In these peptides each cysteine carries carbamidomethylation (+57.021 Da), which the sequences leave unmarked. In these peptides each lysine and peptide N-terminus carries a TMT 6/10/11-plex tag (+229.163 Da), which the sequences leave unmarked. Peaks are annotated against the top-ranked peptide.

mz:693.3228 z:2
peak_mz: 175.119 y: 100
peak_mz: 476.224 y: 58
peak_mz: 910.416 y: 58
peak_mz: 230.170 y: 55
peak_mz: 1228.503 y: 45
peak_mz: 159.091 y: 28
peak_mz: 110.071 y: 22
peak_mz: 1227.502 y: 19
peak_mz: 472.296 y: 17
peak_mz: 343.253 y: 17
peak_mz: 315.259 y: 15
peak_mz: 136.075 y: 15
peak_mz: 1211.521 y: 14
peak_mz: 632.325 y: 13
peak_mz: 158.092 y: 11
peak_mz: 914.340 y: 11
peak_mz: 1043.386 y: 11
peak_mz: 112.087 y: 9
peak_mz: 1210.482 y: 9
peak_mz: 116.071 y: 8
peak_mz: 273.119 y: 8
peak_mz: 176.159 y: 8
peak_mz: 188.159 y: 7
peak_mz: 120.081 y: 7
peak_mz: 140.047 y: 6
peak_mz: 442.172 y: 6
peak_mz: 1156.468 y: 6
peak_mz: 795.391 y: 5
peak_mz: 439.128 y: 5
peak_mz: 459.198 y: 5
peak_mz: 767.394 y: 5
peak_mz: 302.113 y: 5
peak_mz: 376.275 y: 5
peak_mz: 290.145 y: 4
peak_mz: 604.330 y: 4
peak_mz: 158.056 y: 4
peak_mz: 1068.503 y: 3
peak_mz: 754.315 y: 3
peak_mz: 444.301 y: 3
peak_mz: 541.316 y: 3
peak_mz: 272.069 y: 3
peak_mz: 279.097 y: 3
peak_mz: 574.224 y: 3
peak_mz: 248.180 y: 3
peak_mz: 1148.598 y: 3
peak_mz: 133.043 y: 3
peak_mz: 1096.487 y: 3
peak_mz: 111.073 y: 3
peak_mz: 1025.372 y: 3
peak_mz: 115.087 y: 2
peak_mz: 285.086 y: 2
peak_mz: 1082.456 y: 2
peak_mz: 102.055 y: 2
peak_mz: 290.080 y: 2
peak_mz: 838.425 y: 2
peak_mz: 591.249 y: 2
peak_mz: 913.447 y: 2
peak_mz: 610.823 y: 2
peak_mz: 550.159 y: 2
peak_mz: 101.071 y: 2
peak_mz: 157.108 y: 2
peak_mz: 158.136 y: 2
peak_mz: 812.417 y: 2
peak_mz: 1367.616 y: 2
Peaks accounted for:
* 175.119 = y1+
* 290.145 = y2+
* 476.224 = y3+
* 591.249 = y4+
* 754.315 = y5+
* 914.340 = y6+
* 1043.386 = y7+
* 343.253 = b1+
* 472.296 = b2+
* 632.325 = b3+
* 795.391 = b4+
* 910.416 = b5+
* 1096.487 = b6+
* 1211.521 = b7+
* 157.108 = y1-H2O+
* 158.092 = y1-NH3+
* 273.119 = y2-NH3+
* 459.198 = y3-NH3+
* 574.224 = y4-NH3+
* 1025.372 = y7-H2O+
* 315.259 = a1+
* 444.301 = a2+
* 604.330 = a3+
* 767.394 = a4+
* 1068.503 = a6+
* 272.069 = internal EC-H2O
* 279.097 = internal YD
* 290.080 = internal EC
* 302.113 = internal DW
* 439.128 = internal CYD
* 102.055 = imm E
* 112.087 = imm R-NH3
* 133.043 = imm C(cam)
* 136.075 = imm Y
* 159.091 = imm W
* 230.170 = tag ion
Sequence: IECYDWDR (prob. 99%)
Formula: C58[13C]4H89N14[15N]O19S
Precursor error: +1.9 ppm
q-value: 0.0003
Protein match: C2 domain-containing protein (NEMVEDRAFT_v1g241105, A7RW53)
Residues: 206-213
Protein's organism: Nematostella vectensis
Stretches of unproven order: none

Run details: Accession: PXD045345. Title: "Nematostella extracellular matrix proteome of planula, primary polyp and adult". The sample material stems from Nematostella vectensis. Sample details: material: decellularized mesoglea (extracellular matrix). The digesting enzyme was trypsin. The instrument used was Q Exactive.